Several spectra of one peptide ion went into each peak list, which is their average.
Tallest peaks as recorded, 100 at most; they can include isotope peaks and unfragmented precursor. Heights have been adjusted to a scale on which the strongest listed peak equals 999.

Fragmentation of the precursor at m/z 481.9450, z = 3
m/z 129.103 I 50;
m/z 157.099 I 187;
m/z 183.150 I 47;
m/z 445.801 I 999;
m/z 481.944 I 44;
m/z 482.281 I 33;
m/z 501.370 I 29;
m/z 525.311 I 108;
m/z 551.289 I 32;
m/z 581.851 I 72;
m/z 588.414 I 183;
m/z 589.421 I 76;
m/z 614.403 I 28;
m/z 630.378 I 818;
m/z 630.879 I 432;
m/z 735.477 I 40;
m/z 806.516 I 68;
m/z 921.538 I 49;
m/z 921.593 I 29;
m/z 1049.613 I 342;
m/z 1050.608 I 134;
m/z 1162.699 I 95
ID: SPPLGADAFSLLKK
Confidence in the match: confident
Mods: none
Formula: C67H110N16O19
Bond coverage: 8 of 13
Order not shown by the fragments: S1-P2, G5-A6, L11-K14
Marked peaks: y1-18 129.103 | a2 157.099 | parent^3+ 481.944 | parent^3+ M+1 482.281 | y4 501.370 | y10^2+ 525.311 | int(PPLGAD) 551.289 | y11^2+ 581.851 | y5 588.414 | y5 M+1 589.421 | y12^2+ 630.378 | y12^2+ M+1 630.879 | y6 735.477 | y7 806.516 | y8 921.538 | y10 1049.613 | y10 M+1 1050.608 | y11 1162.699

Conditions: The biological source of the sample is Zea mays. The fragmentation method was CID.